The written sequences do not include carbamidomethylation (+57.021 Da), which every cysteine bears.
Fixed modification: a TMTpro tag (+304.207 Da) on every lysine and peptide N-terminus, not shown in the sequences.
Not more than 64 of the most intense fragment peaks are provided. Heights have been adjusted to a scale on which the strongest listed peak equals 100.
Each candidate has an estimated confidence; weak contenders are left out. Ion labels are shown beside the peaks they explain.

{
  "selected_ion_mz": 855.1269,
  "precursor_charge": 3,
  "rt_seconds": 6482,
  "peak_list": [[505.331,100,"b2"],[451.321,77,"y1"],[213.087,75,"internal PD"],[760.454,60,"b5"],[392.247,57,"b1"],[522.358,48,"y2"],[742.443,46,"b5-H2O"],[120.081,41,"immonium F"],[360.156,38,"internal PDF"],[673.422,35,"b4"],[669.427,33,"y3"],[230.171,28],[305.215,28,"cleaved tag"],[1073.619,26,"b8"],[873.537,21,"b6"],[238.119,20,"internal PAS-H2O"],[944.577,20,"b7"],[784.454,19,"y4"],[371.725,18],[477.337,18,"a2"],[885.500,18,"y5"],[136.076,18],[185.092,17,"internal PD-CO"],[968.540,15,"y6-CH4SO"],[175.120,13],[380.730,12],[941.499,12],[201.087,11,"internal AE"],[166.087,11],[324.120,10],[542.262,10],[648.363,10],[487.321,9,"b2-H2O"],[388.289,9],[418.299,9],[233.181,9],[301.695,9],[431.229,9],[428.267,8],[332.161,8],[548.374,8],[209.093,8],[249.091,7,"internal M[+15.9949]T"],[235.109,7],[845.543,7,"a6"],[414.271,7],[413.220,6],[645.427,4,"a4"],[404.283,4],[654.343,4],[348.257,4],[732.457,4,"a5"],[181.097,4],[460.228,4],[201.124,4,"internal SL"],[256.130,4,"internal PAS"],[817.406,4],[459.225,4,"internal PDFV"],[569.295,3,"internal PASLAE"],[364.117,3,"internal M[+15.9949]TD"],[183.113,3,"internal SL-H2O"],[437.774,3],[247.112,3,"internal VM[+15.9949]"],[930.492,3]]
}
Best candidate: SLPASLAEPDFVM[+15.9949]TDFAK, 0.99
Modifications: oxidation on M13 | Chemical formula: C104[13C]14H185N21[15N]4O35S | Calculated monoisotopic mass: 2562.3537 Da | Protein match: Ubiquitin-like modifier-activating enzyme 1 (Uba1, Q5U300) | Species: Rattus norvegicus | Measured neutral mass: 2562.359 Da | Order taken from the database: P3-A4, P9-M13

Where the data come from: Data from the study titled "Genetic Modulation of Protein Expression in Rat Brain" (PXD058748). Organism of origin: Rattus norvegicus. The sample: material: whole brain. The protease used was trypsin. Fragmentation: HCD; instrument: Orbitrap Fusion.